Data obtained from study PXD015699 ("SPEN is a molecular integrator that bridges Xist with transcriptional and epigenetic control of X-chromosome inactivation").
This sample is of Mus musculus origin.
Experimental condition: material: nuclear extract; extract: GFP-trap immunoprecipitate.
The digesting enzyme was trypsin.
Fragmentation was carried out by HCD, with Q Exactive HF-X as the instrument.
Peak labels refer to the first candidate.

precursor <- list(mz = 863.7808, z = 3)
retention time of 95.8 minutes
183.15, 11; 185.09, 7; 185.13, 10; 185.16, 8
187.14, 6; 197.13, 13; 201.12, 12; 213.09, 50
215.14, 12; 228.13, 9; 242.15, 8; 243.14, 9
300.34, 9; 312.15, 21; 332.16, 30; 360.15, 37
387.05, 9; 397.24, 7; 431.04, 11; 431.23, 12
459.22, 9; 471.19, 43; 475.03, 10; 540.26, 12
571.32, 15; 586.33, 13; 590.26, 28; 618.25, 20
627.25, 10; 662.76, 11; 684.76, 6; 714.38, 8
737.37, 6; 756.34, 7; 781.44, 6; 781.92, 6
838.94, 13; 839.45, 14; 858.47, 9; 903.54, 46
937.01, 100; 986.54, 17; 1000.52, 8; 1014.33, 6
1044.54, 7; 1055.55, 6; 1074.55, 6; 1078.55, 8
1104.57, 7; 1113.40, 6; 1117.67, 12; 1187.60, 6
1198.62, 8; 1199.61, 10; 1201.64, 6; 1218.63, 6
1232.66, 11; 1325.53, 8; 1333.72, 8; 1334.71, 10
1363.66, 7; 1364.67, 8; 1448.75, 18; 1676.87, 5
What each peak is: 312.15 is PVD internal, 360.15 is FPD internal, 459.22 is PDFV internal, 471.19 is b4, 540.26 is PVDID internal, 590.26 is a5, 618.25 is b5, 781.44 is y13++, 838.94 is y14++, 903.54 is y7, 937.01 is y16++, 986.54 is y17++, 1117.67 is y9, 1199.61 is b21-NH3++, 1448.75 is y12, 1676.87 is y14
Best match: [Gln->pyro-Glu]-QFPDFVPVDIDTDTIPFKDKIR (prob. 0.90)
Mods: cyclisation to pyroglutamate on the N-terminus
Chemical formula: C121H181N27O36
Error: +1.7 ppm
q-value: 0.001
Source protein: ATP-dependent RNA helicase DDX55 (Ddx55, Q6ZPL9)
Location: 470-491
Species: Mus musculus
Precursor neutral mass: 2588.321 Da